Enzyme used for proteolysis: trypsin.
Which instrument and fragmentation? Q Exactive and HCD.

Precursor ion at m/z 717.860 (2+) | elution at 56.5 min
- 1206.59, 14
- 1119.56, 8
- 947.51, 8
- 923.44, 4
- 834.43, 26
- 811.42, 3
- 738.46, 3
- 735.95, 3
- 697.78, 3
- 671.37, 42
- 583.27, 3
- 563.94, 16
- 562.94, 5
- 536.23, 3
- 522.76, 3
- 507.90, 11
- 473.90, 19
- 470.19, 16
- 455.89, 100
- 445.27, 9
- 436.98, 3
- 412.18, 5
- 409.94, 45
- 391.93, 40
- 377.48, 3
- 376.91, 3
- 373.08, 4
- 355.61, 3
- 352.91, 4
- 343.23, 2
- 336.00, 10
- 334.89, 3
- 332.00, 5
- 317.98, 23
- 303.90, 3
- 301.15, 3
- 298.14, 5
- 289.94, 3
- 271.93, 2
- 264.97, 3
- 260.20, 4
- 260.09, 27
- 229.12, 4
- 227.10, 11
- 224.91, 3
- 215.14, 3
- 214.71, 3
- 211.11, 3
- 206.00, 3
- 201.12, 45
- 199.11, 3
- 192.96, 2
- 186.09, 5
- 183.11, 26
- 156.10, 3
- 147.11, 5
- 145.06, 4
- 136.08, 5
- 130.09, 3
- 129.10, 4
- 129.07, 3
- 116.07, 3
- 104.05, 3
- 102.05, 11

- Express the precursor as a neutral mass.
  Take the m/z, subtract 1.00728, multiply what remains by 2, and you get 1433.705 Da.

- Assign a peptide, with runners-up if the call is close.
  EVSGDIYPEGQLK
Estimated confidence: 99%

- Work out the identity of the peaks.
  102.05: a1
129.10: y1-H2O
130.09: y1-NH3
136.08: imm Y
147.11: y1
201.12: a2
211.11: b2-H2O
229.12: b2
260.09: internal-SGD
260.20: y2
298.14: b3-H2O
412.18: internal-PEGQ
445.27: y4
470.19: b5-H2O
522.76: y9-H2O++
583.27: b6-H2O
671.37: y6
834.43: y7
947.51: y8
1119.56: y10
1206.59: y11

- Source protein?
  Glucose-6-phosphate 1-dehydrogenase (bma-gspd-1, A0A0K0IYU1), residues 399 to 411.

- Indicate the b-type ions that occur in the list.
  b2.

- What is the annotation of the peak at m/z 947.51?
  The signal at m/z 947.51 is annotated y8: the last 8 residues (IYPEGQLK), charge 1+.